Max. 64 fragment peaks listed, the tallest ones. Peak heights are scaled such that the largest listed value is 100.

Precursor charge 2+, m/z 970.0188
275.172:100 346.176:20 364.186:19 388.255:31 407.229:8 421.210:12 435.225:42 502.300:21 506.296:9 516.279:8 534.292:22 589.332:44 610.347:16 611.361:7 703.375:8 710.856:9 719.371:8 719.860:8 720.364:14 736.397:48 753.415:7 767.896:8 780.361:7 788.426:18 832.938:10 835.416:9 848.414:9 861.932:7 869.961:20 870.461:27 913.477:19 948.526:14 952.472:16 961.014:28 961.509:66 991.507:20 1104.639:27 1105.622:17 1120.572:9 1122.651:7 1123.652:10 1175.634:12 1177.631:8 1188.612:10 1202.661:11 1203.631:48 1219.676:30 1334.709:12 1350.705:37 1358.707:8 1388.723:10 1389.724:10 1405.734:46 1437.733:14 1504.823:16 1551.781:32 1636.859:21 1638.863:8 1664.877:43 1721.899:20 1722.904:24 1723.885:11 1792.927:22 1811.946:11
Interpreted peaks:
| m/z | ion |
|---|---|
| 275.172 | y3 |
| 388.255 | y4 |
| 502.300 | y5 |
| 589.332 | y6 |
| 736.397 | y7 |
| 1104.639 | y10 |
| 1219.676 | y11 |
| 610.347 | y11^2 |
| 1334.709 | y12 |
| 1405.734 | y13 |
| 703.375 | y13^2 |
| 1504.823 | y14 |
| 788.426 | y15^2 |
| 869.961 | y16^2 |
| 913.477 | y17^2 |
| 364.186 | b3 |
| 435.225 | b4 |
| 534.292 | b5 |
| 720.364 | b7 |
| 1203.631 | b11 |
| 1350.705 | b12 |
| 1437.733 | b13 |
| 719.371 | b13^2 |
| 1551.781 | b14 |
| 1664.877 | b15 |
| 832.938 | b15^2 |
| 1721.899 | b16 |
| 1792.927 | b17 |
| 1202.661 | y11-NH3 |
| 1388.723 | y13-NH3 |
| 346.176 | b3-H2O |
| 516.279 | b5-H2O |
| 710.856 | b13-NH3^2 |
| 407.229 | a4 |
| 506.296 | a5 |
| 961.014 | precursor-H2O^2 |
| 961.509 | precursor-NH3^2 |
| 421.210 | internal SYAV |
| 870.461 | y16^2 isotope |
| 1389.724 | y13-NH3 isotope |
| 1722.904 | b16 isotope |
Plausible peptides: {"LSYAVADDRLVFSNIGAK": "99%"}
Modified residues: none
Chemical formula: C87H139N23O27
Precursor error: +1.0 ppm
Explained intensity: 81%
Bond coverage: 15 of 17
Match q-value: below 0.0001
Source protein: Cyclic nucleotide-binding domain protein (MXAN_6249, Q1CYZ5)
Organism: Myxococcus xanthus
Measured neutral mass: 1938.023 Da

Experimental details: Sample species: Myxococcus xanthus DK 1622. Digestion protease: trypsin. Recorded with HCD fragmentation (instrument: Orbitrap Exploris 480).